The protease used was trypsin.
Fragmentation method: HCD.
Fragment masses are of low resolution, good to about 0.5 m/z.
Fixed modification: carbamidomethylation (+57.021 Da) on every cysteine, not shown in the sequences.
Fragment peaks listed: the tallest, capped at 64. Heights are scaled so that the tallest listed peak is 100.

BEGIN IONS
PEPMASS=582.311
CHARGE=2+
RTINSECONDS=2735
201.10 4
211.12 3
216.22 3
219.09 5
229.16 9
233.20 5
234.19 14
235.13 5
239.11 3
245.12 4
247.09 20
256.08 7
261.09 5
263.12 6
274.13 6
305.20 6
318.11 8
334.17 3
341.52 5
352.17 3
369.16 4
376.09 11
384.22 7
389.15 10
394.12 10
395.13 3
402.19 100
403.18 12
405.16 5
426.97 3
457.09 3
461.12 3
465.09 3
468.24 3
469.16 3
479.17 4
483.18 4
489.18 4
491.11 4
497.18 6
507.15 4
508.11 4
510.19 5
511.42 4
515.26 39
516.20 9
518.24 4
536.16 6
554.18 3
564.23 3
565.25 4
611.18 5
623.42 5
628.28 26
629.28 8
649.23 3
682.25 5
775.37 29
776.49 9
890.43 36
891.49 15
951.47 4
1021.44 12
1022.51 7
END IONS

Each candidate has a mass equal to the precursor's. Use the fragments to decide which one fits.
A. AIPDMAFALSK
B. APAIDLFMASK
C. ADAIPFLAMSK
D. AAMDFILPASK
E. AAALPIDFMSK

Pick D, AAMDFILPASK.

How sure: high, 99%
Peak labels: 234.19 (y2), 305.20 (y3), 402.19 (y4), 515.26 (y5), 628.28 (y6), 775.37 (y7), 890.43 (y8), 1021.44 (y9), 274.13 (b3), 389.15 (b4), 536.16 (b5), 649.23 (b6), 384.22 (y4-H2O), 497.18 (y5-H2O), 256.08 (b3-H2O), 518.24 (b5-H2O), 403.18 (y4 M+1), 516.20 (y5 M+1), 629.28 (y6 M+1), 776.49 (y7 M+1), 891.49 (y8 M+1), 1022.51 (y9 M+1)